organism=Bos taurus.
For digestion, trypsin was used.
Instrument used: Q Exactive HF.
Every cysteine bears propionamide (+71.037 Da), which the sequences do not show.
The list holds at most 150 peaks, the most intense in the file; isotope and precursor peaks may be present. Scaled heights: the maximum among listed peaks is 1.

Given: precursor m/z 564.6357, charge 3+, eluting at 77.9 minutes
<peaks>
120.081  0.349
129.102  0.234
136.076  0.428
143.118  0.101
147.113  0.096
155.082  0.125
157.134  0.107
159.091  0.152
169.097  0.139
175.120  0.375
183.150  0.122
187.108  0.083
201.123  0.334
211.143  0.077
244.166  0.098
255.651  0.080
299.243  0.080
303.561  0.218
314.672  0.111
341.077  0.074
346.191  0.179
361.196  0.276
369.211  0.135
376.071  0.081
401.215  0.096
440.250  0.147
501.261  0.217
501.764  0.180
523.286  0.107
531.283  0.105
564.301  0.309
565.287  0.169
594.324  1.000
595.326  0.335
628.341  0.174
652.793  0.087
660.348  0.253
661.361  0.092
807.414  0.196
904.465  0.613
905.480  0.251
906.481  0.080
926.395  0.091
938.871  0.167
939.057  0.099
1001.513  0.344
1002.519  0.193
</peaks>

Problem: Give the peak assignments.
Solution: 175.12 = y1 +R | 361.20 = y2 +W | 660.35 = y5 +GLE | 807.41 = y6 +F | 904.47 = y7 +P | 1001.51 = y8 +P | 501.26 = y8++ | 169.10 = b2 +AP | 369.21 = b4 +SL | 440.25 = b5 +A | 594.32 = b7 +PG | 155.08 = int PG | 201.12 = int SL | 523.29 = int PSLAPG | 120.08 = Imm-F | 159.09 = Imm-W | 501.76 = y8++ 13C | 595.33 = b7 13C | 1002.52 = y8 13C

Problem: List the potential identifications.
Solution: APSLAPGPPPFGLEWR 98%